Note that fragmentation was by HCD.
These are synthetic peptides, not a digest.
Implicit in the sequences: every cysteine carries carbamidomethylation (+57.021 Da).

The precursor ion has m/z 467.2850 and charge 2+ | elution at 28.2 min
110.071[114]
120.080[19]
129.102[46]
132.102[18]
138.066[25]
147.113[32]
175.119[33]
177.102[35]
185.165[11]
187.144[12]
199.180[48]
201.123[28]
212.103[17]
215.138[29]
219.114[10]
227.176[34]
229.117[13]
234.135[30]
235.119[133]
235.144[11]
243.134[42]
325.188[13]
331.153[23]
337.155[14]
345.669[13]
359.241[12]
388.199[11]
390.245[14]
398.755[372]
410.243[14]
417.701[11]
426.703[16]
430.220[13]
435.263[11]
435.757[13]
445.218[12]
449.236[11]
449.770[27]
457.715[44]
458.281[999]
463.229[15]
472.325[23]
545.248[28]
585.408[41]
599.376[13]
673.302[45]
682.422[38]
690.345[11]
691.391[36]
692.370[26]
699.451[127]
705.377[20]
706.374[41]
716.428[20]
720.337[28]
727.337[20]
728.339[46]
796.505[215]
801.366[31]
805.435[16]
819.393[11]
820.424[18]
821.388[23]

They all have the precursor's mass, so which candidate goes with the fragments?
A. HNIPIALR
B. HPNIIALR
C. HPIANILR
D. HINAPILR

Select B (HPNIIALR). Counting the matched b and y ions gives 5 for A, 8 for B, 5 for C and 3 for D.

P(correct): 99%
Assigned peaks:
imm. H	110.07
y1+	175.12
internal II-CO	199.18
internal PN	212.10
internal II	227.18
b2+	235.12
internal PNI	325.19
b3-H2O+	331.15
y3+	359.24
y7-NH3++	390.25
y7++	398.76
b4-NH3+	445.22
prec-H2O++	458.28
y4+	472.33
y5+	585.41
y6-NH3+	682.42
y6+	699.45
y7+	796.51